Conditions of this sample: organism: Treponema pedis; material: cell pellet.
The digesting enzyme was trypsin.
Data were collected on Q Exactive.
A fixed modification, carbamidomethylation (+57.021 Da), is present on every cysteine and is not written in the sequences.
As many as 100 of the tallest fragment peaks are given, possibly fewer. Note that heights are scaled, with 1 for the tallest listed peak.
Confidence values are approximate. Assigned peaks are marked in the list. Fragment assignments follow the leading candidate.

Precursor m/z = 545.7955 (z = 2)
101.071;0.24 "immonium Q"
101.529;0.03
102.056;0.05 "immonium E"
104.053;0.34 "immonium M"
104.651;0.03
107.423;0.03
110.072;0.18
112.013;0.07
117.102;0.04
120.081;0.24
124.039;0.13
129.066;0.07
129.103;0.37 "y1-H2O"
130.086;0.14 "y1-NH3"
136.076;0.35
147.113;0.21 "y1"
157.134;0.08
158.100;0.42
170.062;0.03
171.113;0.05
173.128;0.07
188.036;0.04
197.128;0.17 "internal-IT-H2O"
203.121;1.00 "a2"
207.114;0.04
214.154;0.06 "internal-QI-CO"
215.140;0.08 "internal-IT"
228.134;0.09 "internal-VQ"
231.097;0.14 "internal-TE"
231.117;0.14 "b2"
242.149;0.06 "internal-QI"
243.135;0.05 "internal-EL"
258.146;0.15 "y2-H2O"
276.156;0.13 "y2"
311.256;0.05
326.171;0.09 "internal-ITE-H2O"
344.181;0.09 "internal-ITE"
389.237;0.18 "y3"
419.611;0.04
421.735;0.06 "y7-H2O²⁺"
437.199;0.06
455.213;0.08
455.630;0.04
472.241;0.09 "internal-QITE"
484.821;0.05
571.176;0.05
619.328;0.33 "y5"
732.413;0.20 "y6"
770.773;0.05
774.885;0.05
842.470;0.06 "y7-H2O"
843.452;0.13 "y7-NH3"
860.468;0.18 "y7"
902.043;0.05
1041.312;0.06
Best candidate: MVQITELEK
ID confidence: 0.99
Alternative assignments: -
Modifications: none
Error: +2.2 ppm
Intensity explained: 66%
Bond coverage: 6 of 8
Source protein: Uncharacterized protein (TPE_0394, S5ZS52)